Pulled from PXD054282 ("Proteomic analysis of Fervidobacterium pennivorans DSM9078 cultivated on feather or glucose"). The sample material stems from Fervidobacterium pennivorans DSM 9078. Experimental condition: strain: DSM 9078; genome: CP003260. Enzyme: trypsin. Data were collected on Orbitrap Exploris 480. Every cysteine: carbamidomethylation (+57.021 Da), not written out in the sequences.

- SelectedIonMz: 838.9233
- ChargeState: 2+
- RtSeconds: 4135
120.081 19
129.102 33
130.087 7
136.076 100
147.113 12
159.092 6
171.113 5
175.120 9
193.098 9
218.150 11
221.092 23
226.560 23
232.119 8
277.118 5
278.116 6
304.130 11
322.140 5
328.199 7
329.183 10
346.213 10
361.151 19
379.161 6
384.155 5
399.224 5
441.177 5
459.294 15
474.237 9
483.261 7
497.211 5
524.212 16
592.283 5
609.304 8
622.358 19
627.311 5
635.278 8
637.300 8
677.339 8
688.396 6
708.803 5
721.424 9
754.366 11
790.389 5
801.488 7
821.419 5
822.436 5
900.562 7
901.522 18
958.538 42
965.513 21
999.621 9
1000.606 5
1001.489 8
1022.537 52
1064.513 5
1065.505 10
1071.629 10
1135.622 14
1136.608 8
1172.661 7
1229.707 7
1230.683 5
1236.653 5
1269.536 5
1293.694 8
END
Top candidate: YGYGTIGPM(+15.99)VYLQAK 0.99
Monoisotopic mass: 1675.8280 Da; Backbone bonds with an ion: 12 of 14; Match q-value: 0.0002; Source protein: Transporter (Ferpe_1820, H9UEC8); Species: Fervidobacterium pennivorans; Neutral mass: 1675.832 Da
Ions assigned:
mz,ion
136.076,immonium Y
1022.537,y9
958.538,y9-CH4SO
129.102,y1-H2O
221.092,b2
965.513,y8
622.358,y5
524.212,b5-H2O
459.294,y4
1135.622,y10
147.113,y1
218.150,y2
304.130,YGT-H2O internal
329.183,y3-NH3
346.213,y3
193.098,a2
721.424,y6
637.300,b6-H2O
1293.694,y12
130.087,y1-NH3
483.261,y8 2+
328.199,y3-H2O
379.161,GYGT internal
278.116,GYG internal
322.140,YGT internal
171.113,IG internal
384.155,b3
441.177,b4